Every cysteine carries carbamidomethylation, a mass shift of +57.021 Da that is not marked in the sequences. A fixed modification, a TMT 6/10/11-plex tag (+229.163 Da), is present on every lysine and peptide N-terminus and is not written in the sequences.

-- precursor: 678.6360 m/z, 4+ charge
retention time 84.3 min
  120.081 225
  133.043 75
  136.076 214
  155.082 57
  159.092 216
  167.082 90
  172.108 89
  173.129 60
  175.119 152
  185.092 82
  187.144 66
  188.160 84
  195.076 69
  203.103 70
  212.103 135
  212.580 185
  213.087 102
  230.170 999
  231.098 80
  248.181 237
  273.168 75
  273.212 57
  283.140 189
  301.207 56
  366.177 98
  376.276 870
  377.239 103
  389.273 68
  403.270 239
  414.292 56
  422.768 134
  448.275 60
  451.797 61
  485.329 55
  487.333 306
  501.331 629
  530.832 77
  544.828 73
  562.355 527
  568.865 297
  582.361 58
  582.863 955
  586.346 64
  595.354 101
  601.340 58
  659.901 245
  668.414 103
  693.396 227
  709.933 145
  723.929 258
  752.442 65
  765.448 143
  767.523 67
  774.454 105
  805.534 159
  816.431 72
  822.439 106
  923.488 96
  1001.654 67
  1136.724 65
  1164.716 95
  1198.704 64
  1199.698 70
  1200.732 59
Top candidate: FAKPVYPGQTLQTEMWK (0.99)
Chemical formula: C119[13C]12H202N25[15N]3O31S; Mass error: +0.9 ppm; Cleavages seen: 14 of 16; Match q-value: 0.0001; From protein: Peroxisomal multifunctional enzyme type 2 (Hsd17b4, P51660); Location: 562-578; Taxon: Mus musculus; Observed mass: 2710.515 Da; Stretches of unproven order: P7-G8, L11-Q12
Peak annotations:
376.276,y1+
562.355,y2+
693.396,y3+
822.439,y4+
923.488,y5+
377.239,b1+
448.275,b2+
805.534,b3+
403.270,b3++
451.797,b4++
1001.654,b5+
501.331,b5++
1164.716,b6+
582.863,b6++
659.901,b8++
723.929,b9++
774.454,b10++
273.168,y2-NH3++
765.448,b10-H2O++
1136.724,a6+
155.082,int(PG)
203.103,int(TE-CO)
213.087,int(TE-H2O)
231.098,int(TE)
283.140,int(PGQ)
120.081,Imm-F
136.076,Imm-Y
159.092,Imm-W
230.170,whole tag

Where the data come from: The biological source of the sample is Mus musculus. Sample details: material: liver. Enzyme used for proteolysis: trypsin. Instrument: Q Exactive HF.